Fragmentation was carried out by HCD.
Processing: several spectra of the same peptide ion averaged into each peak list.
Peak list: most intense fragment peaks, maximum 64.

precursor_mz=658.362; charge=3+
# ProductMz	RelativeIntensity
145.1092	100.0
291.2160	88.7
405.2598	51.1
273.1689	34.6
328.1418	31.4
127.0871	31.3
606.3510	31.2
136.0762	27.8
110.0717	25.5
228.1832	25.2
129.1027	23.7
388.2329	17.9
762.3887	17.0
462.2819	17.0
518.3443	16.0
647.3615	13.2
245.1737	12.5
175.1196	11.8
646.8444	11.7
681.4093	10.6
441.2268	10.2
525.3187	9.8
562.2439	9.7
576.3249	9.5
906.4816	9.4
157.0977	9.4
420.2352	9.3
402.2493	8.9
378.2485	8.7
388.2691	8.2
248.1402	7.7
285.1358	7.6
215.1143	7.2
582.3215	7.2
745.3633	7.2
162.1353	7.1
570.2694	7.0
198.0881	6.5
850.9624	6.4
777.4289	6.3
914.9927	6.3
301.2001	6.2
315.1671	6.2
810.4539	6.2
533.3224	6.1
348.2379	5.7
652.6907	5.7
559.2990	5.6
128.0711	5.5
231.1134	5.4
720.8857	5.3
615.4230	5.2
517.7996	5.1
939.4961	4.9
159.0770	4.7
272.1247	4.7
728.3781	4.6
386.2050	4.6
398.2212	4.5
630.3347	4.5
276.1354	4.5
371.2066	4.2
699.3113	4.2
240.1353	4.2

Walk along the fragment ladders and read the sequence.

In neutral form, the 3+ precursor at m/z 658.362 has a mass of 1972.064 Da.

y ladder from the C-terminus, baseline water + proton = 19.018:
y1 291.2160: +272.1982 = K(+144.10)
y2 405.2598: +114.0438 = N
y3 518.3443: +113.0845 = L/I
y4 681.4093: +163.0650 = Y
y5 810.4539: +129.0446 = E
y6 939.4961: +129.0422 = E
Last y -> MH+ (whole peptide): 1033.58 = an unresolved gap

b series, reading in from the N-terminus, initial value a proton (1.007):
b1 273.1689: +272.1616 = Q with the terminal +144.10
b2 420.2352: +147.0663 = F
b3 533.3224: +113.0872 = L/I
b4 647.3615: +114.0391 = N
b5 762.3887: +115.0272 = D

From b 762.3887, y 939.4961 and the neutral mass: 272.19 = K(+144.10)

Record: peptide [iTRAQ4plex]-QFLNDK[iTRAQ4plex]EEYINK[iTRAQ4plex], matched; mass 1972.063 Da, calculated. Caveat: nothing in these steps tells L from I.

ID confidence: 99%
Ions assigned:
291.2160	y1
405.2598	y2
518.3443	y3
681.4093	y4
810.4539	y5
939.4961	y6
606.3510	y7 2+
720.8857	y9 2+
777.4289	y10 2+
850.9624	y11 2+
273.1689	b1
420.2352	b2
533.3224	b3
647.3615	b4
762.3887	b5
517.7996	b6 2+
582.3215	b7 2+
646.8444	b8 2+
728.3781	b9 2+
388.2329	y2-NH3
630.3347	b4-NH3
745.3633	b5-NH3
245.1737	a1
652.6907	precursor-NH3 3+
402.2493	internal K[iTRAQ4plex]E
136.0762	immonium Y
145.1092	tag ion